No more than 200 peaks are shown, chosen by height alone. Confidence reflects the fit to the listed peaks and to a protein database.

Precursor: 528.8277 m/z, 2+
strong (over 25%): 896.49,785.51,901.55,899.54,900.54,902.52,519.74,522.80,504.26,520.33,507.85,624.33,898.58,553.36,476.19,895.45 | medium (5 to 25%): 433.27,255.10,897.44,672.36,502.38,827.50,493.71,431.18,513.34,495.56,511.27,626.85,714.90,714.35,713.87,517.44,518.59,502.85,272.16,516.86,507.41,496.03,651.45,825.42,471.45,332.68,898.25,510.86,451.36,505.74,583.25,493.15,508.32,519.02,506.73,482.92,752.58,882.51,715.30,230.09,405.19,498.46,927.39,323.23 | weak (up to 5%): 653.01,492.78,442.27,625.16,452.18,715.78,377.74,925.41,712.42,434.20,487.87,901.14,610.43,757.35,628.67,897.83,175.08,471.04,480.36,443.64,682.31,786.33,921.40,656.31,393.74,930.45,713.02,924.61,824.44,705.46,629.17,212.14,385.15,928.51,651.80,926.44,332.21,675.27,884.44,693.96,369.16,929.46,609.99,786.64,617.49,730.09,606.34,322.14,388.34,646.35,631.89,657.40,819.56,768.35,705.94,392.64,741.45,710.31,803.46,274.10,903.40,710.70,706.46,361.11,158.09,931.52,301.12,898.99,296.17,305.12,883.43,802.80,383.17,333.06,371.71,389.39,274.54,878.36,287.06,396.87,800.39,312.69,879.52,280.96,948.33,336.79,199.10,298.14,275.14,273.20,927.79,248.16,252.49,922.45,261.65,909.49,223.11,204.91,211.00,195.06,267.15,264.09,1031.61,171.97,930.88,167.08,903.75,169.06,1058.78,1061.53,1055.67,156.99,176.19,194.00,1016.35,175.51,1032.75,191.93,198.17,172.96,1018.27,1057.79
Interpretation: (tmtpro)-QAPALPR (secure, 98%)
Modified residues: a TMTpro tag on the N-terminus | Molecular formula: C41[13C]7H82N12[15N]2O12 | Mass error: -0.4 ppm | Share of listed intensity explained: 24% | Bonds covered: 5 of 6 | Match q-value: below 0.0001 | Source protein: Thioesterase in siderophore biosynthesis gene cluster (KY5_5449c, A0A291QG15) | Taxon: Streptomyces formicae | Order not fixed by the main ion series: P3-A4
Matched peaks:
mz,ion
158.09,y1-NH3+
175.08,y1+
255.10,y2-NH3+
272.16,y2+
385.15,y3+
433.27,b1+
434.20,b1+ M+1
476.19,a2+
504.26,b2+
519.74,parent-H2O++
553.36,y5+
583.25,b3-H2O+
624.33,y6+
625.16,y6+ M+1
672.36,b4+
785.51,b5+
786.33,b5+ M+1
882.51,b6+
883.43,b6+ M+1

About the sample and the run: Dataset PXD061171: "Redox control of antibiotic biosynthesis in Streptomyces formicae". Sample species: Streptomyces formicae. Conditions of this sample: material: whole-cell biomass; medium: SFM agar; time: 5 days growth. Proteins were digested with trypsin. Note that the data were acquired on Orbitrap Eclipse with CID fragmentation. MS2 resolution: low (0.5 m/z tolerance).